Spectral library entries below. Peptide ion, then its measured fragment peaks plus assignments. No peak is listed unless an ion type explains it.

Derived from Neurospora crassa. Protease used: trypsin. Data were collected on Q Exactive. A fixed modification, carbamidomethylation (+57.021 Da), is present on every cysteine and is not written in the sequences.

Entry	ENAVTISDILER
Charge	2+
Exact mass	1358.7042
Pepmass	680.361
102.055 : 81 [a1]
143.118 : 118 [int. AV-CO]
158.091 : 72 [y1-NH3]
171.113 : 131 [int. AV]
173.129 : 82 [int. VT-CO]
175.119 : 432 [y1]
186.087 : 110 [int. NA]
187.144 : 88 [int. TI-CO]
197.128 : 71 [int. TI-H2O]
201.123 : 100 [int. VT]
215.139 : 79 [int. TI]
226.082 : 397 [b2-H2O]
244.092 : 387 [b2]
287.135 : 66 [a3]
297.119 : 436 [b3-H2O]
304.162 : 67 [y2]
315.130 : 387 [b3]
417.245 : 70 [y3]
497.235 : 74 [b5-H2O]
530.331 : 414 [y4]
645.357 : 107 [y5]
732.388 : 463 [y6]
845.470 : 352 [y7]
946.520 : 1000 [y8]
1045.586 : 250 [y9]
1116.623 : 147 [y10]
//
Chance of being right: 99%

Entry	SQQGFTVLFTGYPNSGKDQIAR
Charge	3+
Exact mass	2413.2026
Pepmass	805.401
101.071 : 229 [immonium Q]
120.081 : 455 [immonium F]
136.076 : 734 [immonium Y]
175.119 : 200 [y1]
186.088 : 167 [int. QG]
199.071 : 107 [b2-NH3]
201.123 : 174 [int. TV]
212.102 : 91 [int. PN]
216.098 : 603 [b2]
246.156 : 105 [y2]
249.123 : 99 [int. FT]
261.157 : 94 [int. LF]
288.134 : 234 [int. GFT-H2O]
306.145 : 148 [int. GFT]
333.156 : 104 [int. QGF]
344.156 : 87 [b3]
487.300 : 246 [y4]
543.289 : 462 [y10^2]
602.325 : 122 [y5]
653.332 : 84 [y12^2]
703.854 : 96 [y13^2]
777.390 : 132 [y14^2]
787.441 : 99 [y7]
833.931 : 84 [y15^2]
874.470 : 159 [y8]
988.509 : 99 [y9]
1068.543 : 107 [y10-NH3]
1085.569 : 1000 [y10]
1248.630 : 95 [y11]
1305.652 : 207 [y12]
1406.702 : 159 [y13]
1553.767 : 89 [y14]
//
Chance of being right: 90%

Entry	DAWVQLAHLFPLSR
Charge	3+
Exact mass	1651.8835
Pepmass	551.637
101.071 : 42 [immonium Q]
110.072 : 194 [immonium H]
120.081 : 160 [immonium F]
159.076 : 324 [a2]
159.091 : 1000 [immonium W]
173.129 : 28 [int. LS-CO]
175.119 : 108 [y1]
183.149 : 27 [int. PL-CO]
187.071 : 90 [b2]
201.123 : 25 [int. LS]
209.103 : 73 [int. AH]
211.144 : 29 [int. PL]
223.155 : 39 [int. HL-CO]
228.134 : 172 [y4-NH3^2]
236.647 : 27 [y4^2]
245.126 : 31 [y2-NH3]
251.150 : 55 [int. HL]
258.123 : 26 [int. AW]
258.159 : 124 [int. WV-CO]
286.156 : 42 [int. WV]
313.188 : 26 [int. QLA]
322.187 : 88 [int. LAH]
341.218 : 58 [int. VQL]
373.151 : 68 [b3]
412.254 : 29 [int. VQLA]
414.212 : 39 [int. WVQ]
435.253 : 115 [y7^2]
455.261 : 47 [y4-NH3]
470.773 : 40 [y8^2]
472.287 : 334 [y4]
582.339 : 100 [y10-H2O^2]
582.833 : 111 [y10-NH3^2]
619.355 : 315 [y5]
640.877 : 65 [y11^2]
732.439 : 276 [y6]
869.498 : 187 [y7]
940.535 : 169 [y8]
1053.620 : 95 [y9]
1181.678 : 33 [y10]
//
Chance of being right: 99%

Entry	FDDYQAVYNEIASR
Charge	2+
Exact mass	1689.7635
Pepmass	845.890
101.072 : 26 [immonium Q]
102.055 : 38 [immonium E]
120.081 : 1000 [immonium F]
136.076 : 96 [immonium Y]
143.118 : 30 [int. AV-CO]
158.093 : 18 [y1-NH3]
171.113 : 25 [int. AV]
175.119 : 62 [y1]
200.104 : 14 [int. QA]
235.107 : 23 [a2]
244.092 : 16 [int. NE]
251.103 : 35 [int. DY-CO]
262.153 : 16 [y2]
263.102 : 39 [b2]
279.098 : 14 [int. DY]
292.130 : 26 [int. YQ]
333.190 : 24 [y3]
378.130 : 105 [b3]
407.157 : 25 [int. DYQ]
446.278 : 23 [y4]
557.299 : 25 [y5-H2O]
689.359 : 29 [y6]
852.424 : 82 [y7]
951.492 : 50 [y8]
1022.531 : 83 [y9]
1133.559 : 13 [y10-NH3]
1150.594 : 26 [y10]
//
Chance of being right: 99%

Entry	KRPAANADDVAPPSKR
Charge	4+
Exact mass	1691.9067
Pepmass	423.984
112.087 : 117 [immonium R-NH3]
141.102 : 130 [int. PA-CO]
158.092 : 126 [y1-NH3]
169.097 : 119 [int. PA]
175.119 : 707 [y1]
186.088 : 58 [int. AN]
187.071 : 65 [int. AD]
244.152 : 139 [y4^2]
268.176 : 124 [b2-NH3]
285.203 : 59 [b2]
292.679 : 521 [y5^2]
311.177 : 203 [b6-NH3^2]
346.695 : 165 [b7-NH3^2]
404.209 : 62 [b8-NH3^2]
410.239 : 113 [int. PPSK]
412.720 : 111 [b8^2]
461.723 : 298 [b9-NH3^2]
470.231 : 540 [b9^2]
487.299 : 988 [y4]
584.351 : 1000 [y5]
638.370 : 200 [b6]
655.390 : 181 [y6]
922.426 : 143 [b9-NH3]
939.461 : 267 [b9]
//
Chance of being right: 99%